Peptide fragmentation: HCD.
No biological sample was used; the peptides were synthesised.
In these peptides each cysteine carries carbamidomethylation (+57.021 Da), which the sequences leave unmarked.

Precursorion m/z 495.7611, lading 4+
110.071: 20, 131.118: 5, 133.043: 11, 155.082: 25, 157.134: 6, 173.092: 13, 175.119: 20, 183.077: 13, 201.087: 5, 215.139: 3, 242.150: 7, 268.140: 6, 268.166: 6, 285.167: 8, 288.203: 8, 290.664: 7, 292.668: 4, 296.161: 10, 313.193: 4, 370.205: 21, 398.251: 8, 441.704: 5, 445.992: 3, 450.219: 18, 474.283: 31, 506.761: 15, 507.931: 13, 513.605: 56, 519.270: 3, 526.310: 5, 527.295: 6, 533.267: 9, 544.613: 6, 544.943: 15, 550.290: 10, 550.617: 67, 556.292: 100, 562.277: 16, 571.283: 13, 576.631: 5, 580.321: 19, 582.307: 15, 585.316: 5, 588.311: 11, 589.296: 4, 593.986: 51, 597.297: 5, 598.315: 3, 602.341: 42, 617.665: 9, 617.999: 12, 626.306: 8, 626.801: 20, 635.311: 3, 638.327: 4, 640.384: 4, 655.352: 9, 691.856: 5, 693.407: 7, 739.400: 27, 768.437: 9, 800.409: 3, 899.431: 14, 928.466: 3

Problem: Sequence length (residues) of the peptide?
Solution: It has 15 residues.

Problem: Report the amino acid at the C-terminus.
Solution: Arginine (R).

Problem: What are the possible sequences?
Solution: {"EALQRLQELCHQWLR": "secure, 99%"}

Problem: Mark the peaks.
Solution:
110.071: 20 H immonium, 131.118: 5 ?, 133.043: 11 C(cam) immonium, 155.082: 25 ?, 157.134: 6 ?, 173.092: 13 a2, 175.119: 20 y1, 183.077: 13 b2-H2O, 201.087: 5 b2, 215.139: 3 ?, 242.150: 7 LQ internal, 268.140: 6 ?, 268.166: 6 ?, 285.167: 8 QR internal, 288.203: 8 y2, 290.664: 7 b5-H2O++, 292.668: 4 ?, 296.161: 10 b3-H2O, 313.193: 4 ?, 370.205: 21 y5++, 398.251: 8 LQR internal, 441.704: 5 y6-NH3++, 445.992: 3 ?, 450.219: 18 y6++, 474.283: 31 y3, 506.761: 15 y7++, 507.931: 13 ?, 513.605: 56 y11+++, 519.270: 3 ?, 526.310: 5 QRLQ internal, 527.295: 6 RLQE internal, 533.267: 9 ?, 544.613: 6 ?, 544.943: 15 ?, 550.290: 10 ?, 550.617: 67 ?, 556.292: 100 y12+++, 562.277: 16 y8-H2O++, 571.283: 13 y8++, 576.631: 5 ?, 580.321: 19 b5-H2O, 582.307: 15 ?, 585.316: 5 y4-NH3, 588.311: 11 ?, 589.296: 4 ?, 593.986: 51 y13+++, 597.297: 5 ?, 598.315: 3 ?, 602.341: 42 y4, 617.665: 9 y14+++, 617.999: 12 y14+++ 13C, 626.306: 8 y9-H2O++, 626.801: 20 y9-NH3++, 635.311: 3 y9++, 638.327: 4 ?, 640.384: 4 ?, 655.352: 9 ?, 691.856: 5 y10++, 693.407: 7 b6-H2O, 739.400: 27 y5, 768.437: 9 ?, 800.409: 3 ?, 899.431: 14 y6, 928.466: 3 ?